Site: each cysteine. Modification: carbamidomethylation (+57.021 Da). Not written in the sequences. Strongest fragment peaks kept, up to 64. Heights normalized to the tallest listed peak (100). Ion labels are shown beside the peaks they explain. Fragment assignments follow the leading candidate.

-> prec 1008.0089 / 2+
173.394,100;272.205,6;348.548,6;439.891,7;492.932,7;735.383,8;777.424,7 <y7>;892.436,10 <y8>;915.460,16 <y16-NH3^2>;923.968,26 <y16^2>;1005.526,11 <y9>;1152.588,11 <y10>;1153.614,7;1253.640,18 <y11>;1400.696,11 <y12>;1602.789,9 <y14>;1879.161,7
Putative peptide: PAPFTTFTFLDATTELSR
Probability: 90%
Modified residues: none; Molecular formula: C93H139N21O29; Precursor mass error: -0.7 ppm; Intensity explained: 44%; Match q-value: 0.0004; Protein match: ATP synthase subunit beta (atpD1, A0A0D8FYN2); Protein positions: 327-344; Protein's organism: Ferrimicrobium acidiphilum; Cleavage: one end was not made by the enzyme; Order taken from the database: P1-A2, P3-F4, A12-R18

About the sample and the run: The sample was obtained from Ferrimicrobium acidiphilum DSM 19497. Experimental condition: run type: fraction series; strain: DSM 19497; material: cells; fraction: basic reverse phase fraction 04. Digestion was done with trypsin. The measurements used Orbitrap Fusion as the mass spectrometer and HCD for fragmentation.